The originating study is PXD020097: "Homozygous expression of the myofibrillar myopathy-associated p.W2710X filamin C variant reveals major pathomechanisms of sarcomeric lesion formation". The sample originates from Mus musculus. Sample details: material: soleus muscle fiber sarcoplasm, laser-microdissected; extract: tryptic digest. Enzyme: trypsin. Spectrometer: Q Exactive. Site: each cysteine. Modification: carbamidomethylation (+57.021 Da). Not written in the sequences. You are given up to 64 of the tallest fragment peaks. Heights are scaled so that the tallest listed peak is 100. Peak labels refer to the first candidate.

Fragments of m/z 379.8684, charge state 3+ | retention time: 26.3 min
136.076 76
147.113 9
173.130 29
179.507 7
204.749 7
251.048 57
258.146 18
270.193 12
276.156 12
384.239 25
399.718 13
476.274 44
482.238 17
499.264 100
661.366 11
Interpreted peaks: 147.113 = y1 +K, 276.156 = y2 +E, 476.274 = y4 +SI, 270.193 = b2 +RL, 384.239 = b3 +N, 499.264 = b4 +D, 258.146 = y2-H2O, 482.238 = b4-NH3, 136.076 = imm(Y)
ID: RLNDYSIEK
Conf.: 99%
Formula: C49H80N14O17
Calculated mass: 1136.5826 Da
Error: +0.7 ppm
Intensity explained: 72%
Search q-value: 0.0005
Protein's organism: Mus musculus
Measured neutral mass: 1136.583 Da
Residues whose order the peaks leave open: R1-L2, S6-I7